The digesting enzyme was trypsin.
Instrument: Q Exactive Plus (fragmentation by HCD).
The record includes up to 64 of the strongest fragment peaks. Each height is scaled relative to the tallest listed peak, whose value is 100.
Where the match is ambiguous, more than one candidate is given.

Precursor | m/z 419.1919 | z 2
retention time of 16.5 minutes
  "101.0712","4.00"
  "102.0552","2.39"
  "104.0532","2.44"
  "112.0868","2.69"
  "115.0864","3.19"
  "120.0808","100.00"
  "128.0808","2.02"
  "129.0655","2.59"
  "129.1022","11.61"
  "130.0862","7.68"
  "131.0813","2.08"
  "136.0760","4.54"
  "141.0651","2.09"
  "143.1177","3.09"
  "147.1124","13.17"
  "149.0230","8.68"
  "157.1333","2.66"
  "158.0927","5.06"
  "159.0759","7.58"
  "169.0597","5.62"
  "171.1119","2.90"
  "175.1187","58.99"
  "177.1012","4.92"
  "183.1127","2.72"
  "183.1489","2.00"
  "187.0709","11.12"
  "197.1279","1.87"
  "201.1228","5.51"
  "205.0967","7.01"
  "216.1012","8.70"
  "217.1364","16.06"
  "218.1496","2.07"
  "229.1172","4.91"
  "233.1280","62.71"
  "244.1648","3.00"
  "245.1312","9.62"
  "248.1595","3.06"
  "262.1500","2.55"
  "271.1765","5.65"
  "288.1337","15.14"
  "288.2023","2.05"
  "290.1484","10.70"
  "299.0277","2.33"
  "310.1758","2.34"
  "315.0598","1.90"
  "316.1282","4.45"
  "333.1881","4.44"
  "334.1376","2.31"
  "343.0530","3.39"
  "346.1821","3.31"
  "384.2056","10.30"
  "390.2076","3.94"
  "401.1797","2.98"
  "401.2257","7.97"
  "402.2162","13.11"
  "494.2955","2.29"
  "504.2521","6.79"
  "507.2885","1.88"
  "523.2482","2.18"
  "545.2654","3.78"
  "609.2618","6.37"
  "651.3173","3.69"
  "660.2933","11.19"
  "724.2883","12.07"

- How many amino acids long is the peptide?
  7 residues in total.

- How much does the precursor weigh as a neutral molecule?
  Using (m/z − 1.00728) × 2, the mass is 836.369 Da.

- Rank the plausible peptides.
  IDEM(ox)ASR [confident]

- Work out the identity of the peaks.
  * 102.0552 = immonium E
* 104.0532 = immonium M
* 112.0868 = immonium R-NH3
* 158.0927 = y1-NH3
* 175.1187 = y1
* 201.1228 = a2
* 229.1172 = b2
* 262.1500 = y2
* 333.1881 = y3
* 545.2654 = y5-CH4SO
* 609.2618 = y5
* 660.2933 = y6-CH4SO
* 724.2883 = y6

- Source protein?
  Uncharacterized protein (Mp_3g17240, A0AAF6B1R3), residues 93 to 99.

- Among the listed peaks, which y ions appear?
  y1, y2, y3, y5 and y6.